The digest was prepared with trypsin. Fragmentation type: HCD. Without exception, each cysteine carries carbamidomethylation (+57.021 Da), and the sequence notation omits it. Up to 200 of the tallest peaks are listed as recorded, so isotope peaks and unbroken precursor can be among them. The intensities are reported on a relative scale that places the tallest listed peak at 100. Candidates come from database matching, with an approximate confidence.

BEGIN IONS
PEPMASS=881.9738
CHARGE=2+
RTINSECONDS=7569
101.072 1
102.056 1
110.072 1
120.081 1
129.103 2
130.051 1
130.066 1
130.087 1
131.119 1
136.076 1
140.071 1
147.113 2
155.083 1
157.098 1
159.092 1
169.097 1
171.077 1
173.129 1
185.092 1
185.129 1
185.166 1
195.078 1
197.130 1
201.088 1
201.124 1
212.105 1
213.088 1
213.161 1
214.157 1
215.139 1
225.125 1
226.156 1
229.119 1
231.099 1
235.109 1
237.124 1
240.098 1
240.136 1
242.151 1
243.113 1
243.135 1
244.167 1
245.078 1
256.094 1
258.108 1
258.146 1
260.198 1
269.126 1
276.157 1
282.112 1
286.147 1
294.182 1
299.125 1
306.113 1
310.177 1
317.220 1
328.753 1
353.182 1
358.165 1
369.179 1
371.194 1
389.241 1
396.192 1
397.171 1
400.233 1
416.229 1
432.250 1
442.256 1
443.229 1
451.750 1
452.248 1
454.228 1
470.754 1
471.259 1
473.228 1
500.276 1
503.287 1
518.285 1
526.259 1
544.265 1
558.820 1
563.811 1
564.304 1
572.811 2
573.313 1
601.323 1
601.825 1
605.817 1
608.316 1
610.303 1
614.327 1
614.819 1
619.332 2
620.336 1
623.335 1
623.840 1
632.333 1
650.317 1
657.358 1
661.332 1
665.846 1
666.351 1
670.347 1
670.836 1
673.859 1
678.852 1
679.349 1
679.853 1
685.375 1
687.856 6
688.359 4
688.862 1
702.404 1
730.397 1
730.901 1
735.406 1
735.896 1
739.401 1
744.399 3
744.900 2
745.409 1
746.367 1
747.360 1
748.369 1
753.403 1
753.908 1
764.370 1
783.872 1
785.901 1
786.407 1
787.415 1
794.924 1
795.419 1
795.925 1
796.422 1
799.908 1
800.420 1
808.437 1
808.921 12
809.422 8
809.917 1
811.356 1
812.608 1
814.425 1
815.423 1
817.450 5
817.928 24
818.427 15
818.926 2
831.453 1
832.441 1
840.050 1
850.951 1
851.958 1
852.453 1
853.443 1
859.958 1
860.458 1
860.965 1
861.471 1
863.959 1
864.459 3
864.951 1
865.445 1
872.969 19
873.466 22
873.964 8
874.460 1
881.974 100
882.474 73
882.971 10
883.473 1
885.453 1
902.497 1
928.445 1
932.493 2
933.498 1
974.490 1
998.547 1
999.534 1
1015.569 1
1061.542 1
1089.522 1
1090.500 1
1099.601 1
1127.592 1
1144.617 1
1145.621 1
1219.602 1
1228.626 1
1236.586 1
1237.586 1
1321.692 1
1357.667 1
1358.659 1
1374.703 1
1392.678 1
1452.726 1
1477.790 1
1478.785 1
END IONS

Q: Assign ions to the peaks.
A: y1 +K at 147.113, y2 +E at 276.157, y3 +L at 389.241, y4 +E at 518.285, y5 +T at 619.332, y6 +E at 748.369, y8 +AL at 932.493, y9 +E at 1061.542, y11 +FI at 1321.692, y12 +R at 1477.790, y12^2+ at 739.401, y13^2+ +R at 817.450, b2 +ER at 286.147, b3 +R at 442.256, b5 +FI at 702.404, b6 +E at 831.453, b7 +A at 902.497, b7^2+ at 451.750, b8 +L at 1015.569, b9 +E at 1144.617, b9^2+ at 572.811, b10^2+ +T at 623.335, b11 +E at 1374.703, b11^2+ at 687.856, b12^2+ +L at 744.399, b13^2+ +E at 808.921, y1-H2O at 129.103, y1-NH3 at 130.087, y2-H2O at 258.146, y4-H2O at 500.276, y5-H2O at 601.323, y12-H2O^2+ at 730.397, y13-H2O^2+ at 808.437, b2-NH3 at 269.126, b5-NH3 at 685.375, b6-NH3 at 814.425, b7-NH3 at 885.453, b7-NH3^2+ at 443.229, b8-NH3 at 998.547, b9-NH3 at 1127.592, b9-H2O^2+ at 563.811, b9-NH3^2+ at 564.304, b10-NH3 at 1228.626, b10-H2O^2+ at 614.327, b10-NH3^2+ at 614.819, b11-NH3 at 1357.667, b11-H2O^2+ at 678.852, b13-H2O^2+ at 799.908, a1 at 102.056, precursor-H2O^2+ at 872.969, precursor^2+ at 881.974, AL internal at 185.129, EA internal at 201.088, ET-H2O internal at 213.088, IE-CO internal at 215.139, IE-H2O internal at 225.125, ET internal at 231.099, IE internal at 243.135, LETE internal at 473.228, Imm-F at 120.081, b7^2+ isotope at 452.248, b9^2+ isotope at 573.313, y5 isotope at 620.336, b10^2+ isotope at 623.840, b11-H2O^2+ isotope at 679.349, b11-H2O^2+ 2nd isotope at 679.853, b11^2+ isotope at 688.359, b11^2+ 2nd isotope at 688.862, y12-H2O^2+ isotope at 730.901, b12^2+ isotope at 744.900, b13^2+ isotope at 809.422, b13^2+ 2nd isotope at 809.917, b6-NH3 isotope at 815.423, precursor-H2O^2+ isotope at 873.466, precursor-H2O^2+ 2nd isotope at 873.964, precursor-H2O^2+ 3rd isotope at 874.460, precursor^2+ isotope at 882.474, precursor^2+ 2nd isotope at 882.971, precursor^2+ 3rd isotope at 883.473, y8 isotope at 933.498, b9 isotope at 1145.621, b11-NH3 isotope at 1358.659, y12 isotope at 1478.785

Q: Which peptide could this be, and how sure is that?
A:
- ERRFIEALETELEK | 0.99

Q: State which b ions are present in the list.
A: b2, b3, b5, b6, b7, b8, b9, b10, b11, b12 and b13.

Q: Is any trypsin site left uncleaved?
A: 2; cleavage was missed after R2 and R3.

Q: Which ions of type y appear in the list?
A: y1, y2, y3, y4, y5, y6, y8, y9, y11, y12 and y13.

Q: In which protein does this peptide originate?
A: Bile salt export pump (ABCB11, O95342), residues 956 to 969.